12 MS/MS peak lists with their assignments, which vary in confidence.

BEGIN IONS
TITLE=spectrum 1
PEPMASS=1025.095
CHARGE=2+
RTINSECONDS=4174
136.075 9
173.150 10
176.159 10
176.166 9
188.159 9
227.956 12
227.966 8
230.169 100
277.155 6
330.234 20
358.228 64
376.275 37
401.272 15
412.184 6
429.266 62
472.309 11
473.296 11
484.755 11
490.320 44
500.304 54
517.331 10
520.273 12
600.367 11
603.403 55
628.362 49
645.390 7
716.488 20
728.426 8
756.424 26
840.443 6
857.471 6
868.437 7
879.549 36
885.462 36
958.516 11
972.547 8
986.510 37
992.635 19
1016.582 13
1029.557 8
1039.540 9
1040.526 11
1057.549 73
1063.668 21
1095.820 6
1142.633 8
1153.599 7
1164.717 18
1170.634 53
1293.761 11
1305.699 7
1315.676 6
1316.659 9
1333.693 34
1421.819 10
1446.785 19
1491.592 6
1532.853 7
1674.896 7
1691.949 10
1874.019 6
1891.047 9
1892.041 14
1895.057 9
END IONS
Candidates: not identified

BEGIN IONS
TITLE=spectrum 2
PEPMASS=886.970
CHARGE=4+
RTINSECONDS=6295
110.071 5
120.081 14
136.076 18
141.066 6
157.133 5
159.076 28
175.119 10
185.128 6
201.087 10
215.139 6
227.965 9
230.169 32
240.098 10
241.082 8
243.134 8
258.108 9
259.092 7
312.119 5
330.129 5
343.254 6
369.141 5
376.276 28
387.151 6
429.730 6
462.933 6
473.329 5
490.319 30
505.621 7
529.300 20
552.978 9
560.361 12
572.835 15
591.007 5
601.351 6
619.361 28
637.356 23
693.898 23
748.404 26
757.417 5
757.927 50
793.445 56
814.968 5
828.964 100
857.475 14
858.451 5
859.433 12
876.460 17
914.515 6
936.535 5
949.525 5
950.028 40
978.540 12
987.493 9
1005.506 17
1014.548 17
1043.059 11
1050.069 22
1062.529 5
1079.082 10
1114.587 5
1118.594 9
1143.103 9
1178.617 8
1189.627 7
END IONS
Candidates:
1) (tmt)-LEAEK(tmt)DELQAALEEAE(cam)AALEQEENK(tmt)	uncertain
2) (tmt)-LEAEK(tmt)DELQAALE(cam)EAEAALEQEENK(tmt)	outside chance
Localization is not certain.
Labelled peaks, taking the likeliest candidate:
int. AL-CO 157.133
int. AL 185.128
int. EA 201.087
int. EL-CO 215.139
tag ion 230.169
int. AE(cam)-H2O 240.098
int. EE-H2O 241.082
int. EL 243.134
int. AE(cam) 258.108
int. EE 259.092
int. EAE-H2O 312.119
int. EAE 330.129
b1 343.254
int. EAE(cam)-H2O 369.141
y1 376.276
int. EAE(cam) 387.151
y5-H2O++ 429.730
y2 490.319
b6++ 572.835
y3-H2O 601.351
y3 619.361
b7++ 637.356
b8++ 693.898
y4 748.404
b9++ 757.927
b10++ 793.445
b11++ 828.964
y5-H2O 858.451
y5-NH3 859.433
y5 876.460
b13++ 950.028
y6-H2O 987.493
y6 1005.506
b14++ 1014.548
b15++ 1050.069
y7 1118.594
b16++ 1143.103
b17++ 1178.617
y8 1189.627

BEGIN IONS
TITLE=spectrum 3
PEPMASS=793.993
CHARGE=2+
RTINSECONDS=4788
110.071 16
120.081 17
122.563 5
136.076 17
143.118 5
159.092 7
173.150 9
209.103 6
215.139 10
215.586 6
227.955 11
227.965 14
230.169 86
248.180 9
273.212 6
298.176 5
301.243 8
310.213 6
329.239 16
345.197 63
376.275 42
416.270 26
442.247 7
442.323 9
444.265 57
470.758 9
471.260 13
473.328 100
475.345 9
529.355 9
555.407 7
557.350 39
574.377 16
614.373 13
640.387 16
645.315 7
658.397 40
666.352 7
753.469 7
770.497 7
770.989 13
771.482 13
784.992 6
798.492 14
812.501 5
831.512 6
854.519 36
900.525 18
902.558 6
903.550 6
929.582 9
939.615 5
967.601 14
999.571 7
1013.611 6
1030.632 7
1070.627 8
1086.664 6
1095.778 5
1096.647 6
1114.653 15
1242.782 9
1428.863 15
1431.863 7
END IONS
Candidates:
1) (tmt)-DVLTIT(fo)LTPK(tmt)	probable
Theoretical neutral mass: 1585.9697 Da
Cleavages seen: 9 of 9
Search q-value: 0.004
Labelled peaks:
int. LT 215.139
tag ion 230.169
b1 345.197
y1 376.275
a2 416.270
b2 444.265
y2 473.328
a3 529.355
b3 557.350
y3 574.377
b4-H2O 640.387
b4 658.397
b5-H2O 753.469
b5 771.482
precursor-H2O++ 784.992
y5-H2O 798.492
b6 900.525
y6 929.582
b7 1013.611
y7 1030.632
a8 1086.664
b8-H2O 1096.647
b8 1114.653
y9 1242.782

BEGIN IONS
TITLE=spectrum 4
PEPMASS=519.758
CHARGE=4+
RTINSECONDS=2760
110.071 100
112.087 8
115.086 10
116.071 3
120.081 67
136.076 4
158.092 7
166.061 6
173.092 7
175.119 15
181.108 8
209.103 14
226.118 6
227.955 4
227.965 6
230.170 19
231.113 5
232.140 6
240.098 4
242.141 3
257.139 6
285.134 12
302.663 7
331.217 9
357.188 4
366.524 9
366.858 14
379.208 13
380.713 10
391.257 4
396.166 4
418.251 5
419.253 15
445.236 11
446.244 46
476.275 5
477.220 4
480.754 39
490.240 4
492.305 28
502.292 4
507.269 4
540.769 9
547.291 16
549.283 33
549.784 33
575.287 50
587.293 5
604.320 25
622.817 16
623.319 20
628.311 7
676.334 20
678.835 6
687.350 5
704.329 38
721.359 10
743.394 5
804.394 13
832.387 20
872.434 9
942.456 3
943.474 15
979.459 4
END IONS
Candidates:
1) (tmt)-TDEEQFHAERPQFGR	secure
Theoretical neutral mass: 2075.0024 Da
Cleavages seen: 14 of 14
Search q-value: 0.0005
Labelled peaks:
imm. H 110.071
imm. R-NH3 112.087
imm. F 120.081
y1-NH3 158.092
y1 175.119
int. HA-CO 181.108
int. HA 209.103
int. PQ 226.118
tag ion 230.170
y2 232.140
int. FH-CO 257.139
int. FH 285.134
y5++ 302.663
b1 331.217
int. AER 357.188
y9+++ 366.524
y3 379.208
y6++ 380.713
a2 418.251
y7++ 445.236
b2 446.244
y8++ 480.754
y4-NH3 490.240
y4 507.269
y9-NH3++ 540.769
a3 547.291
y9++ 549.283
y9++ iso1 549.784
b3 575.287
y5-NH3 587.293
y5 604.320
y10++ 622.817
y10++ iso1 623.319
a4 676.334
b4 704.329
y6-NH3 743.394
a5 804.394
b5 832.387
y7-NH3 872.434
y8-NH3 943.474
b6 979.459

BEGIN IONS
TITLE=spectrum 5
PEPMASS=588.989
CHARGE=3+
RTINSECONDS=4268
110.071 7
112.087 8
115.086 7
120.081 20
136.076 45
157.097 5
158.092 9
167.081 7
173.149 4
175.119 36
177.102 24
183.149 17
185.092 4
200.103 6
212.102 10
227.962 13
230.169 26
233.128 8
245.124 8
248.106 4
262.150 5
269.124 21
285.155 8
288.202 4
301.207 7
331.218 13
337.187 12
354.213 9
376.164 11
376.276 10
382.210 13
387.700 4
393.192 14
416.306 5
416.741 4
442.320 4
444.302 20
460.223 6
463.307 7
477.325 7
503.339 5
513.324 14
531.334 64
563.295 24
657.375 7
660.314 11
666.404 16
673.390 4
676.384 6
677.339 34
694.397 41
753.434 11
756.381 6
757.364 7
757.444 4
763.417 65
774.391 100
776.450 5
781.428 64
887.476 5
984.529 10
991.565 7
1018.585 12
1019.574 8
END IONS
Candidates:
1) (tmt)-TLSYSPLPNGIMSR	secure
Theoretical neutral mass: 1763.9443 Da
Cleavages seen: 12 of 13
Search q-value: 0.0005
Specificity: one end was not made by the enzyme
Labelled peaks:
imm. R-NH3 112.087
imm. Y 136.076
int. SP-CO 157.097
y1-NH3 158.092
int. SP-H2O 167.081
y1 175.119
int. SP 185.092
int. PN 212.102
tag ion 230.169
y2-NH3 245.124
y2 262.150
int. PNG 269.124
int. NGI 285.155
b1 331.218
y3-NH3 376.164
int. LPNG 382.210
y7++ 387.700
y3 393.192
a2 416.306
b2 444.302
a3 503.339
b3-H2O 513.324
b3 531.334
y5 563.295
y6-NH3 660.314
a4 666.404
b4-H2O 676.384
y6 677.339
b4 694.397
a5 753.434
y7-H2O 756.381
y7-NH3 757.364
b5-H2O 763.417
y7 774.391
b5 781.428
y8 887.476
y9 984.529
b7 991.565

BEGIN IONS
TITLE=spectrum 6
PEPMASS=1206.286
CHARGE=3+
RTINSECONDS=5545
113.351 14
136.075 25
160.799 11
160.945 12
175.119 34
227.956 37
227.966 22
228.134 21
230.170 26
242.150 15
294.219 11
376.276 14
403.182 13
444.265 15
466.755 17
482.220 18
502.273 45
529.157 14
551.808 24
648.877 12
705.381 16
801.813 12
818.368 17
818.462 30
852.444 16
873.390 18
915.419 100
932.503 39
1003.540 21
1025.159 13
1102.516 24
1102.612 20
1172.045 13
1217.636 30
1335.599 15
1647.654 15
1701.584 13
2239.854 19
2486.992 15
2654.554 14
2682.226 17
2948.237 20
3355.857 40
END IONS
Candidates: no confident match

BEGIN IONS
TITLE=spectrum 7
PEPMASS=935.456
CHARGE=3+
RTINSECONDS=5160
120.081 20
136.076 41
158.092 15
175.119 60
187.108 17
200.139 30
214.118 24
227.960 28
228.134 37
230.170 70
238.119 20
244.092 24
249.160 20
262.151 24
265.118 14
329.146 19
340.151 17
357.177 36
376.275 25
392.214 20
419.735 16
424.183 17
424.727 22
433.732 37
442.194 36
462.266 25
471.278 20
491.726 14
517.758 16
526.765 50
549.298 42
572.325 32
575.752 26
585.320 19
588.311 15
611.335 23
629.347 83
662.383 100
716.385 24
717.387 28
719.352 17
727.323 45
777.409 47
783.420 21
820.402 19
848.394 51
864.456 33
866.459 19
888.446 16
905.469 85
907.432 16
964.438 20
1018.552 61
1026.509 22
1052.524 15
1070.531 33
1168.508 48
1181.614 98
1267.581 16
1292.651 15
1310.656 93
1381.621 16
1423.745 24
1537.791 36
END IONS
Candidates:
1) (tmt)-ATS(ph)TGPGTADVNIEYIQDLSSLSR	uncertain
2) (tmt)-AT(ph)STGPGTADVNIEYIQDLSSLSR	outside chance
3) (tmt)-ATST(ph)GPGTADVNIEYIQDLSSLSR	outside chance
Localization is not certain.
Labelled peaks, taking the likeliest candidate:
imm. Y 136.076
y1-NH3 158.092
y1 175.119
int. NI-CO 200.139
int. VN 214.118
int. NI 228.134
tag ion 230.170
int. QD 244.092
y2 262.151
int. DVN 329.146
int. NIE 357.177
int. PGTAD 442.194
y4 462.266
b3-H3PO4 471.278
y5 549.298
b4-H3PO4 572.325
b5-H3PO4 629.347
y6 662.383
b5 727.323
y7 777.409
b7-H3PO4 783.420
y8-NH3 888.446
y8 905.469
b8-H2O 964.438
y9 1018.552
b10-H3PO4 1070.531
b10 1168.508
y10 1181.614
b11 1267.581
y11-H2O 1292.651
y11 1310.656
b12 1381.621
y12 1423.745
y13 1537.791

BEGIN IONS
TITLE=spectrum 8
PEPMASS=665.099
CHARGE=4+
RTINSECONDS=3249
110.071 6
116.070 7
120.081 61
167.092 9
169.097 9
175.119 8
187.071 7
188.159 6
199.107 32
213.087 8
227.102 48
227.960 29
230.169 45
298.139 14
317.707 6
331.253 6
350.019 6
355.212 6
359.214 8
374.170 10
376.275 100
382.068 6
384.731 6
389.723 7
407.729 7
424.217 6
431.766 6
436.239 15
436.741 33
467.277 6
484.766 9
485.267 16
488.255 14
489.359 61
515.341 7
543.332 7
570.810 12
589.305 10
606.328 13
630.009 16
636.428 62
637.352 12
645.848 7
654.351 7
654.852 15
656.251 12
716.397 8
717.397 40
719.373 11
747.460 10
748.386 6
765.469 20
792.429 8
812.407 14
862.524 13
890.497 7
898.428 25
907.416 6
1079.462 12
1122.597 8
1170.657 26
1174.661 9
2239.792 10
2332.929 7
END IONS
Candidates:
1) EETK(tmt)PPQTPAEGEGDPEFIK(tmt)	secure
Theoretical neutral mass: 2656.3638 Da
Cleavages seen: 11 of 19
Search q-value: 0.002
Labelled peaks:
imm. F 120.081
int. PA 169.097
int. EG 187.071
int. TP 199.107
int. DP 213.087
int. PE 227.102
tag ion 230.169
int. PAE 298.139
int. PEF 374.170
y1 376.275
b5++ 407.729
int. PPQT 424.217
y5++ 431.766
y2 489.359
b8++ 570.810
y3 636.428
b10-H2O++ 645.848
b10++ 654.852
b4 717.397
b11++ 719.373
y4-H2O 747.460
y4 765.469
b13++ 812.407
y5 862.524
b15++ 898.428
b8-H2O 1122.597

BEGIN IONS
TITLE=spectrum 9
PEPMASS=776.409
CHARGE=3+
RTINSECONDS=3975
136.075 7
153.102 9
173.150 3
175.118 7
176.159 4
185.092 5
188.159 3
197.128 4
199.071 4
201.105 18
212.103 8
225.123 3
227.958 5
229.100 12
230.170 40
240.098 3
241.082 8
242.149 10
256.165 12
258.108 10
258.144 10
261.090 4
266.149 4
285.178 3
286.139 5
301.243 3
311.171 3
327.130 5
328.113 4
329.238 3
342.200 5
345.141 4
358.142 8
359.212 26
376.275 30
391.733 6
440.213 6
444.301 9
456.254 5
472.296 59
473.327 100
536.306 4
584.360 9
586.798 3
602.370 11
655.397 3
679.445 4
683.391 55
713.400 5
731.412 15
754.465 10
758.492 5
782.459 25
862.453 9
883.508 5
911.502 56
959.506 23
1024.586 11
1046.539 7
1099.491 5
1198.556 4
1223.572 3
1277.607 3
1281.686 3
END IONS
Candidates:
1) (tmt)-Q(deam)IPNVEIQESPMEEPK(tmt)	secure
Theoretical neutral mass: 2326.2132 Da
Cleavages seen: 13 of 15
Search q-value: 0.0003
Labelled peaks:
int. SP 185.092
int. PM-CO 201.105
int. PN 212.103
int. PM 229.100
tag ion 230.170
int. QE-H2O 240.098
int. IQ 242.149
int. QE 258.108
int. ME 261.090
int. PNV 311.171
int. QES-H2O 327.130
int. VEI 342.200
int. QES 345.141
int. PME 358.142
b1 359.212
y1 376.275
int. PNVE 440.213
a2 444.301
b2 472.296
y2 473.327
y3-H2O 584.360
y3 602.370
a4 655.397
b4 683.391
y4-H2O 713.400
y4 731.412
a5 754.465
b5 782.459
y5 862.453
a6 883.508
b6 911.502
y6 959.506
b7 1024.586
y7 1046.539
b9 1281.686

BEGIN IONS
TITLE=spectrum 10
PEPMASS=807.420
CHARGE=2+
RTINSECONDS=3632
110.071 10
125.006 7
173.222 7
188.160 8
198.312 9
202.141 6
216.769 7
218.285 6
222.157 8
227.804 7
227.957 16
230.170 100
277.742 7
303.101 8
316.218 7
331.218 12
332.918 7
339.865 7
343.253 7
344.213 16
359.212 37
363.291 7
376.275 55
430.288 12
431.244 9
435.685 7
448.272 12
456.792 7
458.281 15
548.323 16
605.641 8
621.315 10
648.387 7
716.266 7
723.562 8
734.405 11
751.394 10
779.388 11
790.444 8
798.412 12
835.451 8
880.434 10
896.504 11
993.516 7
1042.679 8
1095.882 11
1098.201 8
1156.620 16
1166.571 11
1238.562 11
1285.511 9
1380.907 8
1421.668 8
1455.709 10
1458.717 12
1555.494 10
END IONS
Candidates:
1) (tmt)-NSW(kyn)GTTWGDK(tmt)	probable
Theoretical neutral mass: 1612.8251 Da
Cleavages seen: 7 of 9
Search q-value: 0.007
Labelled peaks:
tag ion 230.170
a1 316.218
b1 344.213
y1 376.275
b2 431.244
y3 548.323
b3 621.315
y4 734.405
a5 751.394
b5 779.388
precursor-H2O++ 798.412
y5 835.451
b6 880.434
y7 993.516
y8-NH3 1166.571
b9 1238.562

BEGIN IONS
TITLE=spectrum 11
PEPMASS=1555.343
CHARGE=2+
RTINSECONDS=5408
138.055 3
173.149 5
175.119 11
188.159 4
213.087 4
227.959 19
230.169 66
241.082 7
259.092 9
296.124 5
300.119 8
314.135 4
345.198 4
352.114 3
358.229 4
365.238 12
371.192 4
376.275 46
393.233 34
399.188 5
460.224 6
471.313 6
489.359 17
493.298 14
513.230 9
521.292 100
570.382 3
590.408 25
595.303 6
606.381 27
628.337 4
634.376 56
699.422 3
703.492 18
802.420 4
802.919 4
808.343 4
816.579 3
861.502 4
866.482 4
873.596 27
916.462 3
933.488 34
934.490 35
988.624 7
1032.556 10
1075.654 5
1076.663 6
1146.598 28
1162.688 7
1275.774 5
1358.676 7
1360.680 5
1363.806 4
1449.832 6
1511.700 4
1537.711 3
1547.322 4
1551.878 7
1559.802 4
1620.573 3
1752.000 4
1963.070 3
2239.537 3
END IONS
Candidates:
1) (tmt)-YQLPSDVNPDTVTSSLSSDGLLTIK(tmt) via the M+1 peak	secure
Theoretical neutral mass: 3107.6644 Da
Cleavages seen: 18 of 24
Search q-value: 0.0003
Labelled peaks:
int. PD 213.087
tag ion 230.169
int. PDT-H2O 296.124
int. PSD 300.119
int. PDT 314.135
a1 365.238
y1 376.275
b1 393.233
int. PSDV 399.188
y2 489.359
a2 493.298
int. PSDVN 513.230
b2 521.292
y3 590.408
a3 606.381
b3 634.376
y4 703.492
y5 816.579
y6 873.596
b6-NH3 916.462
b6 933.488
b6 iso1 934.490
y7 988.624
b7 1032.556
y8 1075.654
y8 iso1 1076.663
b8 1146.598
y9 1162.688
y10 1275.774
b10 1358.676
y12 1449.832
y17 1963.070

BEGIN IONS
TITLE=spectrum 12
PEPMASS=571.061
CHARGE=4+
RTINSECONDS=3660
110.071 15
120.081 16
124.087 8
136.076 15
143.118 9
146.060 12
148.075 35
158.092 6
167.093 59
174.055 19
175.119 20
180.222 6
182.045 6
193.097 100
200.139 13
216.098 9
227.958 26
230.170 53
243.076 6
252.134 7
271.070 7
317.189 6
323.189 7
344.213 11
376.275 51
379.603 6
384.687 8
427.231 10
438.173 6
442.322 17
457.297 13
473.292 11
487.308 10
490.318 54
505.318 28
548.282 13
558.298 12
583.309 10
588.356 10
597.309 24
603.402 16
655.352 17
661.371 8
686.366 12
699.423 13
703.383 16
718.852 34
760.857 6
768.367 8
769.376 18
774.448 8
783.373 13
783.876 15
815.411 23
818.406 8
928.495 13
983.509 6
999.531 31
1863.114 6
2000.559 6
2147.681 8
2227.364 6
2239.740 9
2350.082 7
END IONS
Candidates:
1) (tmt)-NLNDEIAH(cam)QDELINK(tmt)	favoured
Labelled peaks:
imm. H 110.071
tag ion 230.170
b1 344.213
y1 376.275
int. H(cam)QD 438.173
b2 457.297
y2-NH3 473.292
y2 490.318
b8++ 597.309
y3 603.402
b4 686.366
b10++ 718.852
b11++ 783.373
b11++ iso1 783.876
b5 815.411
b6 928.495
b7 999.531

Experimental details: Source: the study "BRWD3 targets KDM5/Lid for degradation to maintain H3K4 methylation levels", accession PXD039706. The sample is from Drosophila melanogaster. Sample conditions: material: embryos; time: 18-24 h after egg laying; extract: anti-HA immunoprecipitation; mixed conditions: BRWD3-HA IP and Oregon-R control IP, 3 replicates each. Digestion: trypsin. Spectra were recorded on Orbitrap Fusion using HCD fragmentation.